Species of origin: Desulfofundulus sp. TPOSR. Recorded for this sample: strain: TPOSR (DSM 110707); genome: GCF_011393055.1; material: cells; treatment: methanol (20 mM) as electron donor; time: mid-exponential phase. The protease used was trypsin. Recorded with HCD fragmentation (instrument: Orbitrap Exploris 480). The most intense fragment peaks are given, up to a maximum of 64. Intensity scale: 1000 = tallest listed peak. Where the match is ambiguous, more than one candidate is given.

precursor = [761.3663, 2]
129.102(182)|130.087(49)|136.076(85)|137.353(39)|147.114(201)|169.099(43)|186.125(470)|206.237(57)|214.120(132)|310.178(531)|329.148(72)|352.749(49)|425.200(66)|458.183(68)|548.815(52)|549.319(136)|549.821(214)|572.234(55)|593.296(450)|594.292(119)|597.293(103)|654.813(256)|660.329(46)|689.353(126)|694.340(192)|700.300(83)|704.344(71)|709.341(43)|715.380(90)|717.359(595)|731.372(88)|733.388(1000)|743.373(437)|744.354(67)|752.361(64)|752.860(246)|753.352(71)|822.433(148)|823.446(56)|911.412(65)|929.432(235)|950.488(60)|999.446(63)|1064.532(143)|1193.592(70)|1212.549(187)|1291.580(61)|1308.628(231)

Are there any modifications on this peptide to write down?
No modifications to list.

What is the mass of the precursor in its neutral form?
Using (m/z − 1.00728) × 2, the mass is 1520.718 Da.

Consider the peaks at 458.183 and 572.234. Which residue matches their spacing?
A gap of 114.051 fits asparagine (N), residue mass 114.043.

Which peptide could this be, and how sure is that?
1. NVDENQKTPADYK - very high

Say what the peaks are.
310.178 y2, 186.125 a2, 593.296 y5, 654.813 y11 2+, 752.860 parent-NH3 2+, 929.432 b8, 1308.628 y11, 147.114 y1, 694.340 y6, 1212.549 b11, 129.102 y1-H2O, 822.433 y7, 1064.532 y9, 214.120 b2, 597.293 y10 2+, 136.076 Y immonium, 700.300 b6, 329.148 b3, 704.344 y12 2+, 1193.592 y10, 458.183 b4, 425.200 y3, 911.412 b8-H2O, 752.361 parent-H2O 2+, 1291.580 y11-NH3, 950.488 y8, 572.234 b5, 130.087 y1-NH3, 169.099 int. PA